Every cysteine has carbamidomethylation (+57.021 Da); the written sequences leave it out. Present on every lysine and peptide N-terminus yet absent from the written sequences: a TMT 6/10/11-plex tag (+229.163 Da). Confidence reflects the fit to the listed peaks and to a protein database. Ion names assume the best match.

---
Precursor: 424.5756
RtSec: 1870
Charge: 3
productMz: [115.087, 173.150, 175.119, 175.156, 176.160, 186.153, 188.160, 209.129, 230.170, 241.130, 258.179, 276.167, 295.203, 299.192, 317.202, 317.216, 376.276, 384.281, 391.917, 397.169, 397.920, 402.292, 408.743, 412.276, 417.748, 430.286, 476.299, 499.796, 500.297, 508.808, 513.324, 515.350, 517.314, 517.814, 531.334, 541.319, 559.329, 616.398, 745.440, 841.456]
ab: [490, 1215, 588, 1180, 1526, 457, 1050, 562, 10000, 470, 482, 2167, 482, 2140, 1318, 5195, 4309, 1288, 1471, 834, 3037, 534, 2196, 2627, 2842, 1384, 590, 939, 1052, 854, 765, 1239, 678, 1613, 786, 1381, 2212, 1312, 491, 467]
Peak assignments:
mz,ion
376.28,y1 +K
317.22,y4++ +GSL
397.17,b1 +S[+79.9663]
616.40,y4-NH3
745.44,y5-NH3
412.28,b2-H3PO4
541.32,b3-H3PO4
391.92,parent-H3PO4+++
230.17,intact tag
Candidate sequences: {"S[+79.9663]LEGSLK": "weak, 60%"}

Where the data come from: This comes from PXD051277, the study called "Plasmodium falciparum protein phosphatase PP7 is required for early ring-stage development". The origin of the sample is Plasmodium falciparum 3D7. The sample: strain: 3D7 DiCre PP7-HA:loxP; material: schizonts (saponin-lysed parasite pellet); medium: RPMI 1640 with Albumax II in human erythrocytes; extract: SMOAC phosphopeptide enrichment, basic reversed-phase fractionation; tmt channels: vehicle (DMSO) vs rapamycin-induced PP7 disruption, 5 each; fraction: fraction 4. Cleaved with trypsin. The instrument in this experiment was Orbitrap Eclipse; ions were fragmented by HCD.